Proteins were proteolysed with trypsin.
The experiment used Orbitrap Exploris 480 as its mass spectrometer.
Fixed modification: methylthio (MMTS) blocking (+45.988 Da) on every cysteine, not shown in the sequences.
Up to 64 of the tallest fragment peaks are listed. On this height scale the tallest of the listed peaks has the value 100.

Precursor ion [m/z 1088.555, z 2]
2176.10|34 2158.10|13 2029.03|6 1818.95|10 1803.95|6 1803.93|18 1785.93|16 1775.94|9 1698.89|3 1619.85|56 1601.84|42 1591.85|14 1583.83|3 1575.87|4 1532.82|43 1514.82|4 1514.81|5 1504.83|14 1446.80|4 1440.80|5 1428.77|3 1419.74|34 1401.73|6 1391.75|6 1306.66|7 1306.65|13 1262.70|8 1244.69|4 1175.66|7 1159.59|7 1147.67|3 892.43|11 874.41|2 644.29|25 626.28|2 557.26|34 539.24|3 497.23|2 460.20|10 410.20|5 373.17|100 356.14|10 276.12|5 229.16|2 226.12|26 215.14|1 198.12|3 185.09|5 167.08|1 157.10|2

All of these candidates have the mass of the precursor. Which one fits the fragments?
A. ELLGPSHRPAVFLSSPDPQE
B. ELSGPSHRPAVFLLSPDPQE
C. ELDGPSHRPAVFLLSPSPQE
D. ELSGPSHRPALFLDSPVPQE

The answer is C, ELDGPSHRPAVFLLSPSPQE.

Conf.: firm
Identified fragments: 157.10 (int(PS-CO)), 167.08 (int(PS-H2O)), 185.09 (int(PS)), 198.12 (int(PQ-CO)), 215.14 (a2), 226.12 (int(PQ)), 276.12 (y2), 356.14 (y3-NH3), 373.17 (y3), 410.20 (int(PSPQ)), 460.20 (y4), 539.24 (y5-H2O), 557.26 (y5), 626.28 (y6-H2O), 644.29 (y6), 874.41 (b8-H2O), 892.43 (b8), 1159.59 (b11), 1306.66 (b12), 1391.75 (a13), 1401.73 (b13-H2O), 1419.74 (b13), 1504.83 (a14), 1514.81 (b14-H2O), 1532.82 (b14), 1591.85 (a15), 1601.84 (b15-H2O), 1619.85 (b15), 1698.89 (b16-H2O), 1775.94 (a17), 1785.93 (b17-H2O), 1803.93 (b17), 1818.95 (y17), 2029.03 (b19), 2176.10 (parent)